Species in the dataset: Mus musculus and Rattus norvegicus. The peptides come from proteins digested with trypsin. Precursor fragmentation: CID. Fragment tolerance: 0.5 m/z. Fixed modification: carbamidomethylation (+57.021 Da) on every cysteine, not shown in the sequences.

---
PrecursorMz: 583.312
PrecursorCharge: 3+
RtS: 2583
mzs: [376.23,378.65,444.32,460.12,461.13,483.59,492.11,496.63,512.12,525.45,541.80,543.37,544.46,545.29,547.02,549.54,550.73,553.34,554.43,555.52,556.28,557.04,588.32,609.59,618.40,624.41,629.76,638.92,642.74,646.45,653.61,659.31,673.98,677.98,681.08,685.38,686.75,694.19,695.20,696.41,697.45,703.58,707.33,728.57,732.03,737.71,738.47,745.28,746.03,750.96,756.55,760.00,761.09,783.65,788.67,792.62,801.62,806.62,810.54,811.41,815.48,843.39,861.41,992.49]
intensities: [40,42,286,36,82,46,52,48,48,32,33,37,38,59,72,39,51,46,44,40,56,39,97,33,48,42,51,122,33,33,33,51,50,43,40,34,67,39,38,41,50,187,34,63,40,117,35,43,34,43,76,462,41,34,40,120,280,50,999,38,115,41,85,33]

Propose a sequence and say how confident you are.
KTLEEMELRIETQK - almost certain

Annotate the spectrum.
810.54 -> y13^2, 760.00 -> y12^2, 444.32 -> y7^2 or a4, 801.62 -> b13^2 or y13-H2O^2, 703.58 -> y11^2, 638.92 -> y10^2, 792.62 -> b13-H2O^2, 737.71 -> b12^2, 861.41 -> b7, 618.40 -> y5, 376.23 -> y3